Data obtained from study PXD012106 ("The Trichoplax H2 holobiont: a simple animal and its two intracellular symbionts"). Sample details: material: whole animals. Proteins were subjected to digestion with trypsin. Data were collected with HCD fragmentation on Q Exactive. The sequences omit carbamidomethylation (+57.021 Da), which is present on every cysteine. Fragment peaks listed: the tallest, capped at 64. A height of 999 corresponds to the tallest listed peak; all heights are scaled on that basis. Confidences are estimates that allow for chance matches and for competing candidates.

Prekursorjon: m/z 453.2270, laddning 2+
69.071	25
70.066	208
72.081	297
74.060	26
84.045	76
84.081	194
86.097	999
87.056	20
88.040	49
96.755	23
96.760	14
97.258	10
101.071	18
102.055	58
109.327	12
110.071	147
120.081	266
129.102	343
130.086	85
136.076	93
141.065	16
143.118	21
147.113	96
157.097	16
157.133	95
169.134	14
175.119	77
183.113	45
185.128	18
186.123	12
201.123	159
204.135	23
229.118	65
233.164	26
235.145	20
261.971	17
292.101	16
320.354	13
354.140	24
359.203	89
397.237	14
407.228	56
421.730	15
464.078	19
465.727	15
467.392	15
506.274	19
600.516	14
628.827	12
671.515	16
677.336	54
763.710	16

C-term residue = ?
Arginine, written R.

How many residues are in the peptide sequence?
A total of 8 residues.

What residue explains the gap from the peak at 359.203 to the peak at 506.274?
Gap 147.071: phenylalanine (F), residue mass 147.068.

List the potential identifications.
1) IDGNFPSR | 0.90

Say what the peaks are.
70.066 [Imm-P], 86.097 [Imm-L/I], 87.056 [Imm-N], 88.040 [Imm-D], 120.081 [Imm-F], 175.119 [y1], 201.123 [a2], 229.118 [b2], 359.203 [y3], 506.274 [y4], 677.336 [y6]

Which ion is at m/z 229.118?
m/z 229.118 = b2; the first 2 residues (ID), charge 1+.

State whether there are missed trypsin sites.
None were missed.

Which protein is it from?
Inosine/uridine-preferring nucleoside hydrolase domain-containing protein (TRIADDRAFT_28476, B3S4I3, Trichoplax adhaerens), residues 148 to 155 (not unique: other genes encoding it, 1).

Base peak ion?
Ion: Imm-L/I. m/z: 86.097. Corresponds to the immonium ion of leucine or isoleucine.